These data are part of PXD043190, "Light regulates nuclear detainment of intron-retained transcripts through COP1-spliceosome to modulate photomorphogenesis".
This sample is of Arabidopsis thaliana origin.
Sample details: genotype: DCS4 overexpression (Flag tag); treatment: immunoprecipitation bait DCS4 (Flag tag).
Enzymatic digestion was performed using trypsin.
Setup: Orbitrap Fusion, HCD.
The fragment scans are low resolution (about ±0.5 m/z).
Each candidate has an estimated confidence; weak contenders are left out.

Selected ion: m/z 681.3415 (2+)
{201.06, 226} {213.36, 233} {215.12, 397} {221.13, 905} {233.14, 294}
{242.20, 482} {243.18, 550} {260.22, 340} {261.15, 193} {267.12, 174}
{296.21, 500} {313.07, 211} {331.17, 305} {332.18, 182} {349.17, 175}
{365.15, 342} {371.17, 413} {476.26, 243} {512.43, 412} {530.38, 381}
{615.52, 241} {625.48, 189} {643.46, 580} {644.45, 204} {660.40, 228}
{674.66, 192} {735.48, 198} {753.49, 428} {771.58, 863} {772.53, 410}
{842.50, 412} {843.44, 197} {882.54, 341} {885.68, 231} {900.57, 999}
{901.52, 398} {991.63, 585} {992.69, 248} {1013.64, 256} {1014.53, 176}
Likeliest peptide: IEQPPTSFLQAM - 99%
Mods: none; Chemical formula: C61H96N14O19S; Calculated mass: 1360.6697 Da; Precursor error: -0.9 ppm; Intensity explained: 44%; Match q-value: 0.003; Measured neutral mass: 1360.668 Da; Residues the ladder does not order: I1-E2, P4-S7, A11-M12
Interpreted peaks:
- y2, 221.13
- y3, 349.17
- y9, 991.63
- b2, 243.18
- b3, 371.17
- b7, 753.49
- b8, 900.57
- b9, 1013.64
- y3-H2O, 331.17
- b7-H2O, 735.48
- b8-H2O, 882.54
- a2, 215.12
- b8+i, 901.52
- y9+i, 992.69
- b9+i, 1014.53